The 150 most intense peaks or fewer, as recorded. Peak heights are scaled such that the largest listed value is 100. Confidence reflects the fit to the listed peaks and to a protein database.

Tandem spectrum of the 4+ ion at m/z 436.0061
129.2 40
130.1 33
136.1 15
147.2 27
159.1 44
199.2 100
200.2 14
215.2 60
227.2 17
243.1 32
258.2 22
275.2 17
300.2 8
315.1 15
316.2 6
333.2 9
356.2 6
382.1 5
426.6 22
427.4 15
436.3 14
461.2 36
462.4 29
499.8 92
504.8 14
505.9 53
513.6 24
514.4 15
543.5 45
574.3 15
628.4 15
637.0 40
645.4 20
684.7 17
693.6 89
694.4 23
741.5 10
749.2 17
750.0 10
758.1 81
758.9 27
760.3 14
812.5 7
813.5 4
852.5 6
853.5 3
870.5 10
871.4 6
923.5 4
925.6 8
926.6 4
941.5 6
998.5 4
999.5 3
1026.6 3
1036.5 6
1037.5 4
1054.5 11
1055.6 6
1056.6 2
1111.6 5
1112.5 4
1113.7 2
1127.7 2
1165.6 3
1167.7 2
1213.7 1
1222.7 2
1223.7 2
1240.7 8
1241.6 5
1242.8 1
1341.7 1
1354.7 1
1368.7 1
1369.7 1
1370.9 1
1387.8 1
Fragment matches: 147.2: y1 | 275.2: y2 | 461.2: y3 | 574.3: y4 | 645.4: y5 | 760.3: y6 | 637.0: y10++ | 693.6: y11++ | 758.1: y12++ | 505.9: y12+++ | 543.5: y13+++ | 227.2: b2 | 356.2: b3 | 1167.7: b10 | 129.2: y1-H2O | 258.2: y2-NH3 | 749.2: y12-H2O++ | 199.2: a2 | 159.1: W immonium
Peptide: LIELLRDKDALWQK
Certainty: 99%
Modified residues: none; Molecular formula: C80H133N21O22; Monoisotopic mass: 1739.9934 Da; Mass error: +1.1 ppm; Cleavages seen: 10 of 13; From protein: FYVE and coiled-coil domain-containing protein 1 (Fyco1, Q8VDC1); Position in protein: 1100-1113; Measured neutral mass: 1739.995 Da

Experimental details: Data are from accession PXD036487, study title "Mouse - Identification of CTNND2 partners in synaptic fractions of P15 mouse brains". The sample was taken from Mus musculus. The sample: strain: Swiss; material: brain synaptic membrane fraction; time: postnatal day 15. For digestion, trypsin was used. The peptide ions were fragmented by HCD; the mass spectrometer was Orbitrap Fusion. Low-resolution MS/MS; allow 0.5 m/z on fragment masses.